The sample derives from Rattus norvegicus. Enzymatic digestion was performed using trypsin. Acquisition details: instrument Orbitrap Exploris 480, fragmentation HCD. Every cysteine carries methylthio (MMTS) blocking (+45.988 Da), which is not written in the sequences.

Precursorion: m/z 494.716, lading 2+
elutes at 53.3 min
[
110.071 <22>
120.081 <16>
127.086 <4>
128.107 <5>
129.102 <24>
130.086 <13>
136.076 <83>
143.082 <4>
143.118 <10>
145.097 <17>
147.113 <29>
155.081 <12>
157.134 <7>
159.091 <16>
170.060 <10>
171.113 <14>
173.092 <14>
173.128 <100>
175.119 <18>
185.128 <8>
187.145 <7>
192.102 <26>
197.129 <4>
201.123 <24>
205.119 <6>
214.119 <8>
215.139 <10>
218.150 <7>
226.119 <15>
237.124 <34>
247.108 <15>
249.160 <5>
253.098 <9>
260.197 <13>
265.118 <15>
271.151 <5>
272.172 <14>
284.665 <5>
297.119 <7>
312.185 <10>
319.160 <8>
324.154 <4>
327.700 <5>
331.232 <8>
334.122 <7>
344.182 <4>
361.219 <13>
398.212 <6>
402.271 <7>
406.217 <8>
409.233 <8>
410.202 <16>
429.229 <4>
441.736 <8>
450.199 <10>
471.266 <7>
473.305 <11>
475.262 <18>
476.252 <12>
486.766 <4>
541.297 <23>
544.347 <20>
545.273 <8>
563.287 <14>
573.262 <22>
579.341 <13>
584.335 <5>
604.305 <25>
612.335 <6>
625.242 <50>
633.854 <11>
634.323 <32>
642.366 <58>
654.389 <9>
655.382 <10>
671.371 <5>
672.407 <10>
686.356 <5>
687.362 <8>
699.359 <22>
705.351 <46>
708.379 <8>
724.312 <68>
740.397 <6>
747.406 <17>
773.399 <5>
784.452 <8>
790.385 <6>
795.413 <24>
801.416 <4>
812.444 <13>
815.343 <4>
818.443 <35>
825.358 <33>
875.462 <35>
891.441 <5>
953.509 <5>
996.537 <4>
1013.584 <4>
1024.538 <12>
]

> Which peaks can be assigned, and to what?
immonium Y: 136.076
y1: 175.119
a2: 237.124
b2-18: 247.108
b2: 265.118
y3: 361.219
y5: 625.242
y6: 724.312
y7: 825.358

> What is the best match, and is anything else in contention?
YTVCDSVR
Reliability: 0.99
Next best: none found
Further peaks fit a co-eluting peptide: SINRPMLQAAAALK (3+), giving y1 147.113, b2 201.123, y2 260.197, y3 331.232, y4 402.271, b4 471.266, y5 473.305, y6 544.347, y7 672.407, b6 699.359, b7 812.444, y10 1013.584